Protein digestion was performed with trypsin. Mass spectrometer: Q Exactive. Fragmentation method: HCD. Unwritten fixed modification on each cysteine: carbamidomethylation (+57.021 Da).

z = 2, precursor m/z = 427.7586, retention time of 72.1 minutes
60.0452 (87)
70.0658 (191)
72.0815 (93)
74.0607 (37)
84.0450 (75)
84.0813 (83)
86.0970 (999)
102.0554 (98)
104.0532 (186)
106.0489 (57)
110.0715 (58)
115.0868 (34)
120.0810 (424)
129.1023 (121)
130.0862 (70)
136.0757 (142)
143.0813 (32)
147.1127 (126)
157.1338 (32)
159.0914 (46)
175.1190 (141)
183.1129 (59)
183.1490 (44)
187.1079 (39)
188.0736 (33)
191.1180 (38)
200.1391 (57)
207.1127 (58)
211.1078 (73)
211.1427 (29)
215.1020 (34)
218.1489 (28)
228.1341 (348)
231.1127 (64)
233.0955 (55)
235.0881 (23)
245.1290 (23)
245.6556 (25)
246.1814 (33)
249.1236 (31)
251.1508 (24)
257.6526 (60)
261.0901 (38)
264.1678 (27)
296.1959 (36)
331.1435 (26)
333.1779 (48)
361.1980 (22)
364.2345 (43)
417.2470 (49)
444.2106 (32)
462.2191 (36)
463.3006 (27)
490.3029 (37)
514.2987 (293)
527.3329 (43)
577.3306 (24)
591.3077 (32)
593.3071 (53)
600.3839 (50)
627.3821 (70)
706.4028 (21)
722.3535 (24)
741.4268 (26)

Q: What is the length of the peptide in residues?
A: It contains 7 residues.

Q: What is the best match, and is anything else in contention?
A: LNLPLER [0.99]

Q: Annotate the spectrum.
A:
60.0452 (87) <?>
70.0658 (191) <imm P>
72.0815 (93) <?>
74.0607 (37) <?>
84.0450 (75) <imm E-H2O>
84.0813 (83) <?>
86.0970 (999) <imm L/I>
102.0554 (98) <imm E>
104.0532 (186) <?>
106.0489 (57) <?>
110.0715 (58) <?>
115.0868 (34) <?>
120.0810 (424) <?>
129.1023 (121) <?>
130.0862 (70) <?>
136.0757 (142) <?>
143.0813 (32) <?>
147.1127 (126) <?>
157.1338 (32) <?>
159.0914 (46) <?>
175.1190 (141) <y1>
183.1129 (59) <?>
183.1490 (44) <LP-CO internal>
187.1079 (39) <?>
188.0736 (33) <?>
191.1180 (38) <?>
200.1391 (57) <a2>
207.1127 (58) <?>
211.1078 (73) <b2-NH3>
211.1427 (29) <LP internal>
215.1020 (34) <?>
218.1489 (28) <?>
228.1341 (348) <b2>
231.1127 (64) <?>
233.0955 (55) <?>
235.0881 (23) <?>
245.1290 (23) <?>
245.6556 (25) <?>
246.1814 (33) <?>
249.1236 (31) <?>
251.1508 (24) <?>
257.6526 (60) <y4^2>
261.0901 (38) <?>
264.1678 (27) <?>
296.1959 (36) <?>
331.1435 (26) <?>
333.1779 (48) <?>
361.1980 (22) <?>
364.2345 (43) <?>
417.2470 (49) <y3>
444.2106 (32) <?>
462.2191 (36) <?>
463.3006 (27) <?>
490.3029 (37) <?>
514.2987 (293) <y4>
527.3329 (43) <?>
577.3306 (24) <?>
591.3077 (32) <?>
593.3071 (53) <?>
600.3839 (50) <?>
627.3821 (70) <y5>
706.4028 (21) <?>
722.3535 (24) <?>
741.4268 (26) <y6>

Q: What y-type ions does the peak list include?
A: y1, y3, y4, y5 and y6.

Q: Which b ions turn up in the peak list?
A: b2.